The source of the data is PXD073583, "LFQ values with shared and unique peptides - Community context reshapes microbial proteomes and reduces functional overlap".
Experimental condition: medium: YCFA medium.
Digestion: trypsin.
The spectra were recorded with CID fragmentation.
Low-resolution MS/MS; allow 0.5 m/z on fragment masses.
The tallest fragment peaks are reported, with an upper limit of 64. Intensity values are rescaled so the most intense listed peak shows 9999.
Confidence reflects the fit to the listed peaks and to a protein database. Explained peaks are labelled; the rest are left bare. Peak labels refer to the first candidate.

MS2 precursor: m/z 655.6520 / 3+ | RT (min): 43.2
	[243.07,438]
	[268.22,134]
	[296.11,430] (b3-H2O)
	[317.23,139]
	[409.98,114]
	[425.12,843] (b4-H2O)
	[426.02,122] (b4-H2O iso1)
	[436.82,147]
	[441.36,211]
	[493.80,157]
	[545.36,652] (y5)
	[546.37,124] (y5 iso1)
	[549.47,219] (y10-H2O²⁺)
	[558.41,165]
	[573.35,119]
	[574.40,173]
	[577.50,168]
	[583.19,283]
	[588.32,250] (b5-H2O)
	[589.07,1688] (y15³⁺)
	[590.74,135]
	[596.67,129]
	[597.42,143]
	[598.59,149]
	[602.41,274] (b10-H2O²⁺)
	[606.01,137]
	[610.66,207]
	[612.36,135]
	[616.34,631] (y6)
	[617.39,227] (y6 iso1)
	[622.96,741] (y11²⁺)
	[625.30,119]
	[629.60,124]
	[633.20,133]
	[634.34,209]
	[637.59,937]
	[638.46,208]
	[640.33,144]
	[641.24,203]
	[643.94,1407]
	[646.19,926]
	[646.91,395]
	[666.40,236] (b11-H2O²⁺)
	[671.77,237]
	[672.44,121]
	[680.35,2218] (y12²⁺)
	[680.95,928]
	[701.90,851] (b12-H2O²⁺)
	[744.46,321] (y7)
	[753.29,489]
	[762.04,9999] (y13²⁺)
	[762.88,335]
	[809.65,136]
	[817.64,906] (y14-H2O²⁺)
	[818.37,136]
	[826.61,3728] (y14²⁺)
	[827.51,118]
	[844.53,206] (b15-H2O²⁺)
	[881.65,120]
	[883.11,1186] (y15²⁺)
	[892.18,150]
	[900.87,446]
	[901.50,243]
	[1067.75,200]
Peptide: EALEYDEENKQALDGIK
Reliability: 99%
Competing matches: none
Mods: none
Calculated monoisotopic mass: 1963.9375 Da
Intensity explained: 69%
Bond coverage: 8 of 16
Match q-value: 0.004
Protein: Putative negative regulator of RcsB-dependent stress response (SAMN02745229_03738, A0A1M6EJB8)
Organism: Butyrivibrio fibrisolvens